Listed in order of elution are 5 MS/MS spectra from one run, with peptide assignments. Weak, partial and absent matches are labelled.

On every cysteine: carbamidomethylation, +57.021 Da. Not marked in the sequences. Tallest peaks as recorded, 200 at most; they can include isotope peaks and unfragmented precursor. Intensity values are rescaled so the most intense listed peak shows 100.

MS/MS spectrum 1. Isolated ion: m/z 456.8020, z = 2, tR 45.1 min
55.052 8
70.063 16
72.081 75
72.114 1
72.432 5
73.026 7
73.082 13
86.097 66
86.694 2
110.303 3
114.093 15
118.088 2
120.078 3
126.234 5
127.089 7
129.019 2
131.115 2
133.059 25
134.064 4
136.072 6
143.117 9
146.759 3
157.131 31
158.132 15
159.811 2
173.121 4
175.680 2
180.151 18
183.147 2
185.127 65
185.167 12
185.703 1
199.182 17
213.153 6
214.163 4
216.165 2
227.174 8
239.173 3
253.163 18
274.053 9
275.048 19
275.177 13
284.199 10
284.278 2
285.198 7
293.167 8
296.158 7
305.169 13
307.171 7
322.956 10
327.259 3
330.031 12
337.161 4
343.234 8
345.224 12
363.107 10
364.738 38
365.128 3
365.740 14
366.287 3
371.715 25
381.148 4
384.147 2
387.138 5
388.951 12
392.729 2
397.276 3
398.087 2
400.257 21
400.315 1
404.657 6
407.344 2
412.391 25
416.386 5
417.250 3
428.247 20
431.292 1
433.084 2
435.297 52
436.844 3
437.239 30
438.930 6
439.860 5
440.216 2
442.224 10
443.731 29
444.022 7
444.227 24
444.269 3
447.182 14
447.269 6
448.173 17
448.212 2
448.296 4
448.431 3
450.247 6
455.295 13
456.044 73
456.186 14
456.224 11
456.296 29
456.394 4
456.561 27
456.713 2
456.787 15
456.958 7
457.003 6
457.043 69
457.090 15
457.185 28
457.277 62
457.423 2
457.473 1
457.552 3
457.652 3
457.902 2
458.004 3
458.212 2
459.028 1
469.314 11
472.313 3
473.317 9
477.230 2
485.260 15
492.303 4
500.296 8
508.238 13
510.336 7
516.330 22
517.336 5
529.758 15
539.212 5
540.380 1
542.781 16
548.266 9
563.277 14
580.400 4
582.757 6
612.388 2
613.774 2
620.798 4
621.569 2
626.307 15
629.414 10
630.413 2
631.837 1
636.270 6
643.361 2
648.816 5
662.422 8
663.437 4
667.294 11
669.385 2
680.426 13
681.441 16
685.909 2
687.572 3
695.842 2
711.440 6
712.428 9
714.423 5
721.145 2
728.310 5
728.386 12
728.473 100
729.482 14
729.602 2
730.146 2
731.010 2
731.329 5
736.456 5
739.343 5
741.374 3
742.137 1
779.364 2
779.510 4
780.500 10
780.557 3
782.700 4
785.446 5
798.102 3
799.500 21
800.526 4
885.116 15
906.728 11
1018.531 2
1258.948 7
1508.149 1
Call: IAVIK(+43.01)AVR
Posterior probability: 50%
Peak identities: 345.224 (y3), 516.330 (y4), 629.414 (y5), 728.473 (y6), 364.738 (y6++), 799.500 (y7), 400.257 (y7++), 185.127 (b2), 284.199 (b3), 397.276 (b4), 612.388 (y5-NH3), 711.440 (y6-NH3), 157.131 (a2), 455.295 (internal AVIK(+43.01)), 72.081 (Imm-V), 86.097 (Imm-L/I), 517.336 (y4 isotope), 630.413 (y5 isotope), 729.482 (y6 isotope)

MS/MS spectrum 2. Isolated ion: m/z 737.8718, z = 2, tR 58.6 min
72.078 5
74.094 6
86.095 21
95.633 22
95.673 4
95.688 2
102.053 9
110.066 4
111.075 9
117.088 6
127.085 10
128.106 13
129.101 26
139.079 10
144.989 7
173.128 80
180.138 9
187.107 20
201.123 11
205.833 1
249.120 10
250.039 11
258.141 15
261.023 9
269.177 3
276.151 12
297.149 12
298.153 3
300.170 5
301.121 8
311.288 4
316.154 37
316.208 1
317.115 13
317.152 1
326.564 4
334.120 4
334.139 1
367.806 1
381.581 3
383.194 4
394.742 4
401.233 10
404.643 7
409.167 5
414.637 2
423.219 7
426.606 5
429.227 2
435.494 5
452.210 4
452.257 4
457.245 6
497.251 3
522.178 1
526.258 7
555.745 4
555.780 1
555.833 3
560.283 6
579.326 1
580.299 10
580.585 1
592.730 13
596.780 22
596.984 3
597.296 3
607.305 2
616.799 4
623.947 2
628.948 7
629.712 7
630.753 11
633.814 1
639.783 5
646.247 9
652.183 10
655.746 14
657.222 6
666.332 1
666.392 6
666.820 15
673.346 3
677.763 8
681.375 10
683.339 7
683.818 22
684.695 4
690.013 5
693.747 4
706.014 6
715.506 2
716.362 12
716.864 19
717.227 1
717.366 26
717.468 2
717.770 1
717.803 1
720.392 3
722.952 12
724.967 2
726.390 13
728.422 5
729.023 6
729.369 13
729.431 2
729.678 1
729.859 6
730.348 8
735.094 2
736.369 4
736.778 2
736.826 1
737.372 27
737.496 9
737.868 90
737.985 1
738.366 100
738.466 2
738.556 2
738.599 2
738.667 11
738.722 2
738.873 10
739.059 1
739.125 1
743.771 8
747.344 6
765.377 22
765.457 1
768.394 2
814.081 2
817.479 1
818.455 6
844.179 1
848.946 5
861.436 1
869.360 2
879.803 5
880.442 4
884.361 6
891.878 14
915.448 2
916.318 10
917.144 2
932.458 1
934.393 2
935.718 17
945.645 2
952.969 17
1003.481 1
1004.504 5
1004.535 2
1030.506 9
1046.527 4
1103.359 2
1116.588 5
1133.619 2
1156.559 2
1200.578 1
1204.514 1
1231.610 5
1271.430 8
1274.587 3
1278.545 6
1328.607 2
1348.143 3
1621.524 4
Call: TVDLWK(+43.01)EHFEK
Posterior probability: 35%
Peak identities: 276.151 (y2), 423.219 (y3), 560.283 (y4), 580.299 (y8++), 201.123 (b2), 316.154 (b3), 429.227 (b4), 915.448 (b7), 1328.607 (b10), 129.101 (y1-H2O), 258.141 (y2-H2O), 597.296 (b5-H2O), 768.394 (b6-H2O), 173.128 (a2), 729.369 (p-NH3++), 737.868 (p++), 72.078 (Imm-V), 86.095 (Imm-L/I), 738.366 (p++ isotope)

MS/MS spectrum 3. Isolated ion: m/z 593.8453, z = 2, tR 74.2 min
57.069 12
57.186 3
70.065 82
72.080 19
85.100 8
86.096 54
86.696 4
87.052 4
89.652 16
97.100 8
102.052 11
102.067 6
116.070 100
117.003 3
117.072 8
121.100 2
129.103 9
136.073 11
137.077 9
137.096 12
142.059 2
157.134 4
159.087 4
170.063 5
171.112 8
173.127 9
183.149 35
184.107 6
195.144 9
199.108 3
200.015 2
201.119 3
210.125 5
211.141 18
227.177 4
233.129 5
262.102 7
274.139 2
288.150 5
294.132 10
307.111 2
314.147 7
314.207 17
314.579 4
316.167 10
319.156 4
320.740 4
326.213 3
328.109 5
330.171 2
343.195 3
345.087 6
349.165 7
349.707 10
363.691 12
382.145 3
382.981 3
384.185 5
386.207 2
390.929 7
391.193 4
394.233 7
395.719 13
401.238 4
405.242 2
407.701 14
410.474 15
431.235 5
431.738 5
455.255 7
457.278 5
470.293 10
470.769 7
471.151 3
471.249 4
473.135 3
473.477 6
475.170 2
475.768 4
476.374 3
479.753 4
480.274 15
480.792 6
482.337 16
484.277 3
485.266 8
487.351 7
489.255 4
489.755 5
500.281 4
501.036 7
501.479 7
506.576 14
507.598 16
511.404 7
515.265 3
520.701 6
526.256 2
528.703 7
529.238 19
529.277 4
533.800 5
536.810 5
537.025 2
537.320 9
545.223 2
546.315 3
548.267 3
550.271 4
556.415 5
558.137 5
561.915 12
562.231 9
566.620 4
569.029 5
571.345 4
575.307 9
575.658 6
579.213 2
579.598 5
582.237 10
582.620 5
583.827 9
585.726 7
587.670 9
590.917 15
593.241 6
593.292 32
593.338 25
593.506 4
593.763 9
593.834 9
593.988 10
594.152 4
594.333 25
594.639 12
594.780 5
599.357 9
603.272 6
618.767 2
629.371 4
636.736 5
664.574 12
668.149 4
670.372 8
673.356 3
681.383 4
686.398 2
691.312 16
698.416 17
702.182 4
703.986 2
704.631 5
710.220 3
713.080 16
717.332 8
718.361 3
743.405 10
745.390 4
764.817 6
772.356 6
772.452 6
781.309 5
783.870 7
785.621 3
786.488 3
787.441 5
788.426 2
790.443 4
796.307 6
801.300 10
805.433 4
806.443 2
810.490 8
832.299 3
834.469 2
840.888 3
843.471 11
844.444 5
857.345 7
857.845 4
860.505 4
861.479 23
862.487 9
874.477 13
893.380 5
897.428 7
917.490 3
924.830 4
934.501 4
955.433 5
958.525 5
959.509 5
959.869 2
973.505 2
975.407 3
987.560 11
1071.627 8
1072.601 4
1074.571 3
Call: ATGK(+43.01)VVVYPIP
Posterior probability: 70%
Alternative assignments: (+43.01)-ATGKVVVYPIP 15%
Peak identities (first sequence): 116.070 (y1), 500.281 (b5), 599.357 (b6), 698.416 (b7), 349.707 (b7++), 861.479 (b8), 431.235 (b8++), 958.525 (b9), 1071.627 (b10), 384.185 (b4-NH3), 681.383 (b7-NH3), 843.471 (b8-H2O), 844.444 (b8-NH3), 470.769 (b9-H2O++), 471.249 (b9-NH3++), 70.065 (Imm-P), 72.080 (Imm-V), 86.096 (Imm-L/I), 136.073 (Imm-Y), 117.072 (y1 isotope), 431.738 (b8++ isotope), 862.487 (b8 isotope)

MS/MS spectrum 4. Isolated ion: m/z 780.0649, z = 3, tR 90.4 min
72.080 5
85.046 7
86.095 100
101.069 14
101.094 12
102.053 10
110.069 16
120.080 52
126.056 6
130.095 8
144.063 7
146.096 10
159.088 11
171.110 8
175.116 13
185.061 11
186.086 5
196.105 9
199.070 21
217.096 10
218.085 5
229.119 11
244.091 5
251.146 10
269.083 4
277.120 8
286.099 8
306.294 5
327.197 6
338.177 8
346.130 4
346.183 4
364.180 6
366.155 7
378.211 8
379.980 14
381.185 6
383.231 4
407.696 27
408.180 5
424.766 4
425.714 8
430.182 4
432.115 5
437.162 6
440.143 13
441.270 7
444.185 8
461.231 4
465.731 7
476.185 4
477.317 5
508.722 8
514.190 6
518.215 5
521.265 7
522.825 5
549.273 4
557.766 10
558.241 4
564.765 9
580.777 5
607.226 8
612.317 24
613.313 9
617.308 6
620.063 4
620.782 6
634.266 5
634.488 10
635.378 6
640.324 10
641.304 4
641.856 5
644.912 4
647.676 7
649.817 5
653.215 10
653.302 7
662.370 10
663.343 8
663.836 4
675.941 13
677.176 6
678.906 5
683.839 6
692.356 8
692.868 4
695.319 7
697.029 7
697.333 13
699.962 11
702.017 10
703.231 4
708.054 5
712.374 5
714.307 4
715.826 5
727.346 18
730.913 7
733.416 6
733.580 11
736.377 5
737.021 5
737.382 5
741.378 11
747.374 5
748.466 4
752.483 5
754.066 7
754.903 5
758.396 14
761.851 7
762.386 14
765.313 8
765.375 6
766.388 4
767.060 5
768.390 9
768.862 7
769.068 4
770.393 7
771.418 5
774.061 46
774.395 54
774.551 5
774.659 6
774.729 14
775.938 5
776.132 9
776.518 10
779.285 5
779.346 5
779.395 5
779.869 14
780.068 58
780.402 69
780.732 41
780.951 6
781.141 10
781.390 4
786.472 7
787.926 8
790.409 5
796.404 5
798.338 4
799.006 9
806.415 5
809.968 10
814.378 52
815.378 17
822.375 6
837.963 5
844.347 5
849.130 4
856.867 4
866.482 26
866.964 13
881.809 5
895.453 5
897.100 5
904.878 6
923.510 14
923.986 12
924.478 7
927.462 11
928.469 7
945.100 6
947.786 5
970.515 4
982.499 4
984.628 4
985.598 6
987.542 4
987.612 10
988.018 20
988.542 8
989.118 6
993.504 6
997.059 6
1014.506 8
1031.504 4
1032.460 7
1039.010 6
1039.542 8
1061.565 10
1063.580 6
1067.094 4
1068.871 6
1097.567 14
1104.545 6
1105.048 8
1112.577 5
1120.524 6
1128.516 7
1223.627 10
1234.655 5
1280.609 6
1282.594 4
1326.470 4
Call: ESFQN(+0.98)GTLHLIGLLSDGGVHSR
Posterior probability: 95%
Peak identities: 175.116 (y1), 612.317 (y6), 727.346 (y7), 364.180 (y7++), 814.378 (y8), 407.696 (y8++), 927.462 (y9), 1097.567 (y11), 662.370 (y13++), 730.913 (y14++), 837.963 (y16++), 866.482 (y17++), 923.986 (y18++), 988.018 (y19++), 1061.565 (y20++), 607.226 (b5), 765.313 (b7), 1128.516 (b10), 564.765 (b10++), 649.817 (b12++), 806.415 (b15++), 1039.010 (b20++), 199.070 (b2-H2O), 1223.627 (b11-H2O), 1280.609 (b12-H2O), 641.304 (b12-NH3++), 102.053 (a1), 774.061 (p-H2O+++), 244.091 (internal QN(+0.98)), 381.185 (internal GVHS), 477.317 (internal LHLI), 72.080 (Imm-V), 86.095 (Imm-L/I), 101.069 (Imm-Q), 110.069 (Imm-H), 120.080 (Imm-F), 774.395 (p-H2O+++ isotope), 774.729 (p-H2O+++ 2nd isotope), 815.378 (y8 isotope), 928.469 (y9 isotope)

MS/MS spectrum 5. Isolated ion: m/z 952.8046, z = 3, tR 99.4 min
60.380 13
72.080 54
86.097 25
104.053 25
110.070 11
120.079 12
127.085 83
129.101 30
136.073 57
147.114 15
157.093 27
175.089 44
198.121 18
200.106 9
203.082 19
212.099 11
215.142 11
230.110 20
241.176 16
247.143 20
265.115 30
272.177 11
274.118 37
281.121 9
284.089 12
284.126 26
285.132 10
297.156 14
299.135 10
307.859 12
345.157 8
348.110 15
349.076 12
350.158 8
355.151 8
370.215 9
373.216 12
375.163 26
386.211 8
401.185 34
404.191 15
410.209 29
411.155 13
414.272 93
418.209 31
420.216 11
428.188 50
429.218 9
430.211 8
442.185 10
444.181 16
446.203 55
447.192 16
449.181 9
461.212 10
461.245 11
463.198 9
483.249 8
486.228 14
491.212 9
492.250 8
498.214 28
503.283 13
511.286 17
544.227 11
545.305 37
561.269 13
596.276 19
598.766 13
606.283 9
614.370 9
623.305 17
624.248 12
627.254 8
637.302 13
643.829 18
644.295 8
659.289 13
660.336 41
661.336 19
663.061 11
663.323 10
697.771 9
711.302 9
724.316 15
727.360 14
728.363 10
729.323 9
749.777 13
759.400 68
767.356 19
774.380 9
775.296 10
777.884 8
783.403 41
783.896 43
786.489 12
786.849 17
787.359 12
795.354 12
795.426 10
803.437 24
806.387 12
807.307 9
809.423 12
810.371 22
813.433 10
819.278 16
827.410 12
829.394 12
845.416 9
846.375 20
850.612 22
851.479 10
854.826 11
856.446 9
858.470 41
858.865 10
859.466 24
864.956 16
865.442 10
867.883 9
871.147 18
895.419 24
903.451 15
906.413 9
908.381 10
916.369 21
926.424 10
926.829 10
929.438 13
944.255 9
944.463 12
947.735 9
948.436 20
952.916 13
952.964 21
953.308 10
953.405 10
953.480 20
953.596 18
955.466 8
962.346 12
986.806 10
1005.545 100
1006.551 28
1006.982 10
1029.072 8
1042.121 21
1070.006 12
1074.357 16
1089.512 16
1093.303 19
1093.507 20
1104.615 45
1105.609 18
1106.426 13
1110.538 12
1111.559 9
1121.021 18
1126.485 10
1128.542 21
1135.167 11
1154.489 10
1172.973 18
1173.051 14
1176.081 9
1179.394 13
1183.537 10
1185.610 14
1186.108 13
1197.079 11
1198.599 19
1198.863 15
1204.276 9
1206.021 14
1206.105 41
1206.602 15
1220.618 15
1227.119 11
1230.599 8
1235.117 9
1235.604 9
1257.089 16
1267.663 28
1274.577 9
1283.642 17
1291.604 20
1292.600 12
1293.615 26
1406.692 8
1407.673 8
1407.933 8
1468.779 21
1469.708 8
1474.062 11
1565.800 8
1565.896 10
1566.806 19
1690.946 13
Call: AM(+15.99)AATPADVK(+43.01)EFPNSYVFVVDMPGLK
Posterior probability: 35%
Peak identities: 147.114 (y1), 414.272 (y4), 545.305 (y5), 660.336 (y6), 759.400 (y7), 858.470 (y8), 1005.545 (y9), 503.283 (y9++), 1104.615 (y10), 1267.663 (y11), 1468.779 (y13), 1565.800 (y14), 783.403 (y14++), 1291.604 (b12), 795.354 (b15++), 926.424 (b17++), 129.101 (y1-H2O), 297.156 (b4-CH4SO), 1274.577 (b12-NH3), 637.302 (b12-H2O++), 786.849 (b15-NH3++), 867.883 (b16-H2O++), 284.126 (internal PAD), 299.135 (internal PNS), 410.209 (internal YVF), 446.203 (internal FPNS), 561.269 (internal PNSYV), 72.080 (Imm-V), 86.097 (Imm-L/I), 104.053 (Imm-M), 120.079 (Imm-F), 136.073 (Imm-Y), 285.132 (internal PAD isotope), 661.336 (y6 isotope), 859.466 (y8 isotope), 1006.551 (y9 isotope), 1105.609 (y10 isotope), 1292.600 (b12 isotope)

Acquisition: Species: Morus alba. Experimental condition: material: suspension culture cells; extract: total protein, phenol extraction, tryptic digest. The proteins had been digested by trypsin. Data were collected with CID fragmentation on 6550 iFunnel Q-TOF LC/MS.